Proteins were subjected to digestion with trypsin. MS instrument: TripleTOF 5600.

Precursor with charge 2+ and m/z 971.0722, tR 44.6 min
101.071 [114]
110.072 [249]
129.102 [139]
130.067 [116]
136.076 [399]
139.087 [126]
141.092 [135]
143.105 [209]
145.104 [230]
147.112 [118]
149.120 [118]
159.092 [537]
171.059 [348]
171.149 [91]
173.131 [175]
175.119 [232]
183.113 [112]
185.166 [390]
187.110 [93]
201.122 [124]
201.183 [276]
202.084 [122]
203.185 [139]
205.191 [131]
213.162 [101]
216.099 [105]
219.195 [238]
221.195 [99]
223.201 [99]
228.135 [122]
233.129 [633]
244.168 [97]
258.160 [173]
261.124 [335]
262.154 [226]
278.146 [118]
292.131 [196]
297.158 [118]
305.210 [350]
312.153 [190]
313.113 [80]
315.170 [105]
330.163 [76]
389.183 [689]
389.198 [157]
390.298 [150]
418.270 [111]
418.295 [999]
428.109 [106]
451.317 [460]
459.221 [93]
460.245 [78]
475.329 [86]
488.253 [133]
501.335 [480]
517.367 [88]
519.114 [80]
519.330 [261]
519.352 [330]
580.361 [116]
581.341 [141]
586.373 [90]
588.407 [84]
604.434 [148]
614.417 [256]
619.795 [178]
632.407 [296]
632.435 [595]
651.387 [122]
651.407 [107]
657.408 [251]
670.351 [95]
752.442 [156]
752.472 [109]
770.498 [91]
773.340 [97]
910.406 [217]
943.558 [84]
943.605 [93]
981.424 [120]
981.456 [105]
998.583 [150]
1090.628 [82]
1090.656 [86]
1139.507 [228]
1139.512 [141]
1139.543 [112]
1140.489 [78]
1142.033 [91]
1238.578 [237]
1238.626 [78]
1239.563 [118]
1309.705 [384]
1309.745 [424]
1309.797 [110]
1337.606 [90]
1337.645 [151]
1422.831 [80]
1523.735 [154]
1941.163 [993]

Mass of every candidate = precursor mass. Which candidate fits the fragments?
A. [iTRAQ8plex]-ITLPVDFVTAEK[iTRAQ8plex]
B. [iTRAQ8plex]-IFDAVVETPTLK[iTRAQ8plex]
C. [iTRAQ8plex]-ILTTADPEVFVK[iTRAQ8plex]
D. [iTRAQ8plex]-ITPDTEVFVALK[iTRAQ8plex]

Option A. Counting the matched b and y ions gives 12 for A, 2 for B, 4 for C and 4 for D.

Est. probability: 99%
Peak labels: 390.298: a1+, 418.295: b1+, 451.317: y1+, 501.335: b2-H2O+, 519.352: b2+, 580.361: y2+, 604.434: a3+, 614.417: b3-H2O+, 632.435: b3+, 651.407: y3+, 752.442: y4+, 943.558: b6+, 998.583: y6+, 1090.656: b7+, 1309.745: y9+, 1422.831: y10+, 1941.163: precursor+